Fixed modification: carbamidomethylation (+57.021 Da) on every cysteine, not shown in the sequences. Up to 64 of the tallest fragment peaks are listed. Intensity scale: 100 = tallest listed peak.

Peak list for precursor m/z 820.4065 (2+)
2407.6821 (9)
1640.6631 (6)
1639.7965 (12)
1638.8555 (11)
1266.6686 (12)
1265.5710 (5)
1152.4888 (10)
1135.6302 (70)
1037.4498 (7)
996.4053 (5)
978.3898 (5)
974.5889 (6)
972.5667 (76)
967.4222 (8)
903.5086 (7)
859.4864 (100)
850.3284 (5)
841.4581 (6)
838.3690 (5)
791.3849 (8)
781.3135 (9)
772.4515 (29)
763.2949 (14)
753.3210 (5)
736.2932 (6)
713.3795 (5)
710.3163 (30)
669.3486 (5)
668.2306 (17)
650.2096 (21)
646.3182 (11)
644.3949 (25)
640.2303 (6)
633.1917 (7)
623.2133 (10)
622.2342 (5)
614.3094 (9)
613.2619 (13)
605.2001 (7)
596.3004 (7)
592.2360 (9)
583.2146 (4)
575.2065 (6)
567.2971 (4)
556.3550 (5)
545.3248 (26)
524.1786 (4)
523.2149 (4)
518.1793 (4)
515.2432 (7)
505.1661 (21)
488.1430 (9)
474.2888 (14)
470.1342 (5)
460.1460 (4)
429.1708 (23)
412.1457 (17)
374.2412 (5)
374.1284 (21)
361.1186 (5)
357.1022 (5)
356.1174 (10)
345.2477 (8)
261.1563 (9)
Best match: GSNDMYLSQVAEVVK (confidence 99%)
Modifications: none
Chemical formula: C70H114N18O25S
Precursor mass error: +3.7 ppm
Intensity explained: 59%
Backbone bonds with an ion: 9 of 14
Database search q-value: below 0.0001
Protein: Cystatin-C-like (cst3, A0A8C9YQ11)
Location: 49-63
Order not fixed by the main ion series: G1-D4, V13-K15
Peak identities: 345.2477 y3 | 474.2888 y4 | 545.3248 y5 | 644.3949 y6 | 772.4515 y7 | 859.4864 y8 | 972.5667 y9 | 1135.6302 y10 | 1266.6686 y11 | 374.1284 b4 | 505.1661 b5 | 668.2306 b6 | 781.3135 b7 | 996.4053 b9 | 356.1174 b4-H2O | 357.1022 b4-NH3 | 488.1430 b5-NH3 | 850.3284 b8-H2O | 978.3898 b9-H2O | 753.3210 a7 | 1639.7965 prec | 361.1186 internal NDM | 523.2149 internal DMYL | 524.1786 internal NDMY

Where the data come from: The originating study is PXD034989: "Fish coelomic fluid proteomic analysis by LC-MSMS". Digestion of the proteins employed trypsin. MS instrument: timsTOF Pro.